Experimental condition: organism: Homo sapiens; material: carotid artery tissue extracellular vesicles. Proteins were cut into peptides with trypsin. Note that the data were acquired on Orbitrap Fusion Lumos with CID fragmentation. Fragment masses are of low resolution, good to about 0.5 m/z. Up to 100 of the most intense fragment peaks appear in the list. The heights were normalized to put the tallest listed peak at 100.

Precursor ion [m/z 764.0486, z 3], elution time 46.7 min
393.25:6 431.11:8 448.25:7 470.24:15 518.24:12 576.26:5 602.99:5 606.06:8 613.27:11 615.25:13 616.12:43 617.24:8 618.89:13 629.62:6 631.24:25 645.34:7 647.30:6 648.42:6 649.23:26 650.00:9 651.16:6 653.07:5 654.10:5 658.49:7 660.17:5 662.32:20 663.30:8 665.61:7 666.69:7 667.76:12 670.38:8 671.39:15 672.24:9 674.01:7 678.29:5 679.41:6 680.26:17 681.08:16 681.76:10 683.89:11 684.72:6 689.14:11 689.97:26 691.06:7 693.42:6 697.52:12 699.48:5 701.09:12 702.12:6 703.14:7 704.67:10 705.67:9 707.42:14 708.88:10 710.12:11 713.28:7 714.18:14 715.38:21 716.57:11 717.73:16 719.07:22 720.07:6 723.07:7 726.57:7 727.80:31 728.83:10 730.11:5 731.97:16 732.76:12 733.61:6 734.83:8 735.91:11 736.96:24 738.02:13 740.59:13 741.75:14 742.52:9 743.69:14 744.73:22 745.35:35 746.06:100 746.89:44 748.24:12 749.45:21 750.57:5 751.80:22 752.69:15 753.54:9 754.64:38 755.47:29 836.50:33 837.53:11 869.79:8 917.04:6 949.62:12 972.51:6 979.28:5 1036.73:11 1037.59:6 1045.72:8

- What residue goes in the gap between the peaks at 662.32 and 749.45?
  Observed difference: 87.13. Matching residue: serine (S). Residue mass: 87.03.

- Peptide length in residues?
  21 residues long.

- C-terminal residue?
  Lysine, symbol K.

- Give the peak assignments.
  y4 (448.25) | y6 (662.32) | y7 (749.45) | y8 (836.50) | y9 (949.62) | y14²⁺ (751.80) | y17²⁺ (917.04) | y19²⁺ (1045.72) | b6 (660.17) | b12²⁺ (671.39) | b13²⁺ (727.80) | y10 or y19-H2O²⁺ (1036.73) | y6+i (663.30) | y7+i (750.57) | y8+i (837.53)

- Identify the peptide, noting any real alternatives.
  * VTEQDSKDSTYSLSSTLTLSK (confident)

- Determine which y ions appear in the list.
  y4, y6, y7, y8, y9, y14, y17 and y19.